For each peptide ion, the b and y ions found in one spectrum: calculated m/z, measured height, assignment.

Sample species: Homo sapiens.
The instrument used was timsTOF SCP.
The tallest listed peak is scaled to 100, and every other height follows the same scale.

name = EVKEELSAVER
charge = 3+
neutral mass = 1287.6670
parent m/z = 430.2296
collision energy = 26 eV
Ion m/z | INTENSITY | annotation
:-: | :-: | :-:
304.162 | 82 | y(2)
403.230 | 100 | y(3)
474.267 | 60 | y(4)
561.299 | 42 | y(5)
615.298 | 21 | b(5)
//

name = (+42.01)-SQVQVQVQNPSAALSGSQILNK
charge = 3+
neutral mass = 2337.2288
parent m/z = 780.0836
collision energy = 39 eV
Ion m/z | INTENSITY | annotation
:-: | :-: | :-:
258.108 | 38 | b(2)
261.156 | 46 | y(2)
357.177 | 64 | b(3)
374.240 | 46 | y(3)
485.235 | 51 | b(4)
487.324 | 57 | y(4)
584.304 | 99 | b(5)
594.833 | 82 | y(12)++
615.382 | 67 | y(5)
643.359 | 100 | y(13)++
700.381 | 64 | y(14)++
702.414 | 40 | y(6)
712.362 | 49 | b(6)
759.436 | 90 | y(7)
764.410 | 52 | y(15)++
811.431 | 42 | b(7)
846.468 | 39 | y(8)
877.973 | 49 | y(17)++
939.489 | 56 | b(8)
959.552 | 15 | y(9)
991.537 | 51 | y(19)++
1030.589 | 29 | y(10)
1053.532 | 5 | b(9)
1101.626 | 48 | y(11)
1285.711 | 25 | y(13)
1399.754 | 22 | y(14)
//

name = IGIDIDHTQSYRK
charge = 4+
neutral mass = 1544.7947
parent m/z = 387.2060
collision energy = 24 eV
Ion m/z | INTENSITY | annotation
:-: | :-: | :-:
460.241 | 78 | y(7)++
517.754 | 84 | y(8)++
553.309 | 65 | y(4)
764.394 | 100 | b(7)
782.416 | 56 | y(6)
1034.501 | 44 | y(8)
//

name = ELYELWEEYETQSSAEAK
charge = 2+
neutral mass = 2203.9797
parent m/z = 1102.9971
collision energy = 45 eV
Ion m/z | INTENSITY | annotation
:-: | :-: | :-:
218.150 | 98 | y(2)
243.134 | 93 | b(2)
347.193 | 85 | y(3)
406.197 | 83 | b(3)
418.230 | 52 | y(4)
505.262 | 93 | y(5)
535.240 | 100 | b(4)
592.294 | 98 | y(6)
648.324 | 96 | b(5)
720.352 | 56 | y(7)
821.400 | 66 | y(8)
834.403 | 49 | b(6)
950.443 | 45 | y(9)
963.446 | 53 | b(7)
1092.488 | 62 | b(8)
1113.506 | 36 | y(10)
1242.548 | 43 | y(11)
1371.591 | 86 | y(12)
//

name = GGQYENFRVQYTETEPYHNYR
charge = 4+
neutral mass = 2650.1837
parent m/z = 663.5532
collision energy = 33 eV
Ion m/z | INTENSITY | annotation
:-: | :-: | :-:
425.204 | 100 | y(6)++
452.225 | 30 | y(3)
526.251 | 88 | b(9)++
589.284 | 59 | y(4)
590.281 | 52 | b(10)++
736.826 | 81 | y(11)++
752.347 | 32 | y(5)
849.400 | 72 | y(6)
850.389 | 54 | y(13)++
1208.533 | 56 | y(9)
//